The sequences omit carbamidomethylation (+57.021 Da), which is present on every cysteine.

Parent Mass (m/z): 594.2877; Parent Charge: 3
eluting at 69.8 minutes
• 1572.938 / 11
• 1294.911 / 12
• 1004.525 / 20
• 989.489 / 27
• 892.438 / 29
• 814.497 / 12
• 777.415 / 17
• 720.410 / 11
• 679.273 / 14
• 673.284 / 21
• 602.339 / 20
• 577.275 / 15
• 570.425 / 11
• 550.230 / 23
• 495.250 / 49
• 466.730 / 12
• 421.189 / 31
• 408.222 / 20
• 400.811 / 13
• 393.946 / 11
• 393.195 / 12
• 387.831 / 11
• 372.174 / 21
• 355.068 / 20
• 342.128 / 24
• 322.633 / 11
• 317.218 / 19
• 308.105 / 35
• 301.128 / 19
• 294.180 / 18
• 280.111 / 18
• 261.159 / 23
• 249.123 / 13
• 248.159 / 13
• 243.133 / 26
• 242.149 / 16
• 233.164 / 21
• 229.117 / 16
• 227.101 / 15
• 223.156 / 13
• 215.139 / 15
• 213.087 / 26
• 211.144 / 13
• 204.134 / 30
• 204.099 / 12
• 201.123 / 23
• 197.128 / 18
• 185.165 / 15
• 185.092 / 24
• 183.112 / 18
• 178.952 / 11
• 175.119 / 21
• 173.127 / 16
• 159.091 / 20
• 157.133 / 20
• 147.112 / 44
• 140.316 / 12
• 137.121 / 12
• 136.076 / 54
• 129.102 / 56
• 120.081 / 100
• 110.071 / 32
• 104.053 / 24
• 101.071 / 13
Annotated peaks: {"Imm-M": 104.05, "Imm-F": 120.08, "y1-H2O": 129.10, "y1": 147.11, "y2": 204.13, "a2": 280.11, "b2": 308.11, "y3": 317.22, "int. PDE": 342.13, "int. IEE": 372.17, "a3": 393.20, "b3": 421.19, "y9(2+)": 495.25, "b4": 550.23, "int. PDETMV": 673.28, "b5": 679.27, "y7": 777.42, "y8": 892.44, "y9": 989.49}
Peptide: CFIEEIPDETMVIGK (firm)
Mods: only the fixed ones | Molecular formula: C78H125N17O26S2 | Theoretical neutral mass: 1779.8423 Da | Share of listed intensity explained: 43% | Order not fixed by the main ion series: C1-F2, E9-V12

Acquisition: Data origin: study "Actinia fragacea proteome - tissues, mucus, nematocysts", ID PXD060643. Species: Actinia fragacea. The sample: material: nematocysts; extract: SDT buffer protein extract, trypsin digest. The digesting enzyme was trypsin. For these measurements the instrument was Q Exactive HF.